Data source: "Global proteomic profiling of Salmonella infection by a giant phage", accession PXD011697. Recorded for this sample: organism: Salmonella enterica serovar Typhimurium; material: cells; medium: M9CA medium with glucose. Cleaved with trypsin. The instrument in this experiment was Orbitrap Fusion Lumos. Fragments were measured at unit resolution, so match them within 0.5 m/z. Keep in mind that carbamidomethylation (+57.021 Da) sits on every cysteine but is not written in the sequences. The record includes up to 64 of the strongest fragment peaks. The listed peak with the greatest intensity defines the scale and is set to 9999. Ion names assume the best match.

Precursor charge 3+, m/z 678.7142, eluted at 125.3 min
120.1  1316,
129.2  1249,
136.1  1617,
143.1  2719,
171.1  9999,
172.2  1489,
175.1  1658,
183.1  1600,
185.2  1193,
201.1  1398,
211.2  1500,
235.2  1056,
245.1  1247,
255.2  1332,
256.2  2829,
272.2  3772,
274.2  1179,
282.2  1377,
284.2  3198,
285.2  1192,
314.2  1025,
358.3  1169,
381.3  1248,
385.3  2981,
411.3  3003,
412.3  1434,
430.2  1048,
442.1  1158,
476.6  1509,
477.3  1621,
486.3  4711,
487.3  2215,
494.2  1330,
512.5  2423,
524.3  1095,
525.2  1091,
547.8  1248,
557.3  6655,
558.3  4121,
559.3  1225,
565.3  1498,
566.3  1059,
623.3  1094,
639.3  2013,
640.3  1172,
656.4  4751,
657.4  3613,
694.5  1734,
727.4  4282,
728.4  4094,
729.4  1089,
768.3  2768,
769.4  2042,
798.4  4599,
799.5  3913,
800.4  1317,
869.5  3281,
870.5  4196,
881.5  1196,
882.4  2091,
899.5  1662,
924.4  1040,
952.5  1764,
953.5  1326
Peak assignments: none made
Leading candidate: no confident match
Precursor neutral mass: 2033.121 Da